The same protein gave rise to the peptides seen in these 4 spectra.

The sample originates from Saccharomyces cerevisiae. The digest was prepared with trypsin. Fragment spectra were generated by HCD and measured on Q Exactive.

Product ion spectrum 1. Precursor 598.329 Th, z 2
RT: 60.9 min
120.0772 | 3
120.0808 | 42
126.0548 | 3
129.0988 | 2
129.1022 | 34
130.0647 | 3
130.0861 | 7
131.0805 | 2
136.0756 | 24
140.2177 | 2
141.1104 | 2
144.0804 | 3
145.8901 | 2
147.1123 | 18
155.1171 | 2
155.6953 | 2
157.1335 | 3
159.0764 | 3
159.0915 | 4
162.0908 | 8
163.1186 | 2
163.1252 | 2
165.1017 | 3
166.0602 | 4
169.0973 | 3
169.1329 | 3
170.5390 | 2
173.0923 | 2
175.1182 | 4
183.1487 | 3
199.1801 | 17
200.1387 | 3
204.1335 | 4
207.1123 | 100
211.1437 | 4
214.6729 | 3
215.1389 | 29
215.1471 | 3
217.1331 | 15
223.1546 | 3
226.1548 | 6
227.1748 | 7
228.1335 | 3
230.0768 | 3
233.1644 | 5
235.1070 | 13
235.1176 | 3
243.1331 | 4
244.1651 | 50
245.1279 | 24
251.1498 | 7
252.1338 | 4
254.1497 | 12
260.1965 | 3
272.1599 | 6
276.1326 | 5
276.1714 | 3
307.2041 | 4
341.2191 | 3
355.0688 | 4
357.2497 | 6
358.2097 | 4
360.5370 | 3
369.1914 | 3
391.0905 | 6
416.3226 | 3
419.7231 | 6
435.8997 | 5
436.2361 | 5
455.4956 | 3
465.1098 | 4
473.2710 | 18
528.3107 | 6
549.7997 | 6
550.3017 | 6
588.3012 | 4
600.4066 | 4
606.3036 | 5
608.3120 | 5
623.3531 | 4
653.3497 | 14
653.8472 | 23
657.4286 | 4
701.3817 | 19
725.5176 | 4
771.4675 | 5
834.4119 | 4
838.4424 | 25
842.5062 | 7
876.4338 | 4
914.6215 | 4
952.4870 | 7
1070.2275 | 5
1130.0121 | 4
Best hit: PFIHLDTQPK (0.99)
Assigned peaks: y1 (147.1123); y2 (244.1651); y4 (473.2710); y5 (588.3012); y6 (701.3817); y7 (838.4424); y7 2+ (419.7231); y9 2+ (549.7997); b2 (245.1279); b3 (358.2097); b8 (952.4870); y1-H2O (129.1022); y1-NH3 (130.0861); y2-H2O (226.1548); a2 (217.1331); imm. F (120.0808); y9 2+ M+1 (550.3017)

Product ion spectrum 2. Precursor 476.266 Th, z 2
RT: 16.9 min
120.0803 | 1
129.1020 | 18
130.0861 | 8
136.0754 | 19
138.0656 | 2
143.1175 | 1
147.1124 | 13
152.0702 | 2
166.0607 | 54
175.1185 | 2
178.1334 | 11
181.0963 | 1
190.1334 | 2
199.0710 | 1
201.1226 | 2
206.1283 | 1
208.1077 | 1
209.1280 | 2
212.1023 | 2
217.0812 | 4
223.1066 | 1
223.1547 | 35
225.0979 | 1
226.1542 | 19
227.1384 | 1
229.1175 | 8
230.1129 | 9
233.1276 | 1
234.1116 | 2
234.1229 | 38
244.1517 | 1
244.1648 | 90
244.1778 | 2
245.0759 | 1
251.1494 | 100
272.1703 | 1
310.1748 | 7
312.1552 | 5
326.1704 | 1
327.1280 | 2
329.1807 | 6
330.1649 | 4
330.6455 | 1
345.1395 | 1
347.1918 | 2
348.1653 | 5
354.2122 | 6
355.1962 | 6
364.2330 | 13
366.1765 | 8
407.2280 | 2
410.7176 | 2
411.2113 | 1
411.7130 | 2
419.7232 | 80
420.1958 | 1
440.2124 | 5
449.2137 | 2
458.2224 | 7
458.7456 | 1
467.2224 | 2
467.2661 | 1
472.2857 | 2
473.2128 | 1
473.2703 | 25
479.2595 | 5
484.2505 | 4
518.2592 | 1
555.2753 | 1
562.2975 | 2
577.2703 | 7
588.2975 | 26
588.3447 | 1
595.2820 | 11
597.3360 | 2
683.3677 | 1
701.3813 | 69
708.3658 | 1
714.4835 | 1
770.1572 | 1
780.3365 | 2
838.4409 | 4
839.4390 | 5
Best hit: IHLDTQPK (0.99)
Assigned peaks: y1 (147.1124); y2 (244.1648); y4 (473.2703); y5 (588.2975); y6 (701.3813); y7 (838.4409); y7 2+ (419.7232); b2 (251.1494); b3 (364.2330); b4 (479.2595); b6 (708.3658); y1-H2O (129.1020); y1-NH3 (130.0861); y2-H2O (226.1542); y2-NH3 (227.1384); y3-H2O (354.2122); y3-NH3 (355.1962); y6-H2O (683.3677); y7-H2O 2+ (410.7176); y7-NH3 2+ (411.2113); b5-H2O (562.2975); a2 (223.1547); int DT-H2O (199.0710); int LD-CO (201.1226); int TQ-H2O (212.1023); int DT (217.0812); int LD (229.1175); int TQ (230.1129); int LDT-H2O (312.1552); int DTQ-H2O (327.1280); int LDT (330.1649); int DTQ (345.1395); int HLD (366.1765); int LDTQ (458.2224); int HLDT (467.2224); y7-NH3 2+ M+1 (411.7130)

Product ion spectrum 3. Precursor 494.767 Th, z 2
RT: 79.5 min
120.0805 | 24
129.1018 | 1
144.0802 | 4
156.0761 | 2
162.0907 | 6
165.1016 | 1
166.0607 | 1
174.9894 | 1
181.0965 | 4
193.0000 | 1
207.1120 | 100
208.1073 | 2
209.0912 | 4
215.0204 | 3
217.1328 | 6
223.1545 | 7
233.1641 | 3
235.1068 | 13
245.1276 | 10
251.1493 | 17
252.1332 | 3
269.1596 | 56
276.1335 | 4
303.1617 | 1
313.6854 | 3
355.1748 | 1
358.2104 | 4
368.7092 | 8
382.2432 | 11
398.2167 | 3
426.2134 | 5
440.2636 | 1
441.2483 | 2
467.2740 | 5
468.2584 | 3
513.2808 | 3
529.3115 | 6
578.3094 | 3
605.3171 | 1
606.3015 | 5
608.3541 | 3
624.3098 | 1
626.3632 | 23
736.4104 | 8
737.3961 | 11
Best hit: SFQPFIHL (0.99)
Assigned peaks: y2 (269.1596); y3 (382.2432); y4 (529.3115); y5 (626.3632); y5 2+ (313.6854); b2 (235.1068); y2-H2O (251.1493); y6-NH3 (737.3961); a2 (207.1120); int PF-CO (217.1328); int PF (245.1276); int FQ (276.1335); int PFI (358.2104); int FIH (398.2167); imm. F (120.0805)

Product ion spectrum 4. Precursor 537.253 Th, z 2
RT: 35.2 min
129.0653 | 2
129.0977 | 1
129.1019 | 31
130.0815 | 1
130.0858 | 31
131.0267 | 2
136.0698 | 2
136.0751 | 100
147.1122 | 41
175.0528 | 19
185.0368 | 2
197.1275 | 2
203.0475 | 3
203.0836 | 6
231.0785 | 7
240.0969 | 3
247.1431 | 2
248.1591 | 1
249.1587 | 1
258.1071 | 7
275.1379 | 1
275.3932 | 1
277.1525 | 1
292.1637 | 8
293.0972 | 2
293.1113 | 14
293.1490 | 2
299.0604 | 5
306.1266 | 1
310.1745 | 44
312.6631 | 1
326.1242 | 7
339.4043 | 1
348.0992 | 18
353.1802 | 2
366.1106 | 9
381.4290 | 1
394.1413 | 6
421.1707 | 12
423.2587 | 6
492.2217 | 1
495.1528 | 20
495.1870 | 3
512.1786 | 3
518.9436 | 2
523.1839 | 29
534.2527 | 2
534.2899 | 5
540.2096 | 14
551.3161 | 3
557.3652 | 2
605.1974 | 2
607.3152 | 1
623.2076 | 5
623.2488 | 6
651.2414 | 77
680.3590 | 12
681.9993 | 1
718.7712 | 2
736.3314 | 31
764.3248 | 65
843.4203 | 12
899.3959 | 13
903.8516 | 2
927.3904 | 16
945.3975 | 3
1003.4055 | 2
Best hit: M(ox)T(-h2o)YEQLYK (0.90)
Assigned peaks: y1 (147.1122); y2 (310.1745); y3 (423.2587); y4 (551.3161); y5 (680.3590); y6 (843.4203); b2 (231.0785); b3 (394.1413); b4 (523.1839); b5 (651.2414); b6 (764.3248); b7 (927.3904); y1-H2O (129.1019); y1-NH3 (130.0858); y2-H2O (292.1637); y2-NH3 (293.1490); y4-NH3 (534.2899); a2 (203.0836); a4 (495.1870); a5 (623.2488); a6 (736.3314); a7 (899.3959); int EQ-H2O (240.0969); int LY-CO (249.1587); int EQ (258.1071); int LY (277.1525); int YE (293.1113); int YEQ (421.1707); int YEQL (534.2527); imm. Y (136.0751)

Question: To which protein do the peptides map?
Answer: Dolichyl-diphosphooligosaccharide--protein glycosyltransferase subunit OST5 (OST5, Q92316).

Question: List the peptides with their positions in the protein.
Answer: MTYEQLYK (1-8), SFQPFIHL (15-22), PFIHLDTQPK (18-27), IHLDTQPK (20-27).

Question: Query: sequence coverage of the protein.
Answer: In residues: 21 of 86, or 24%.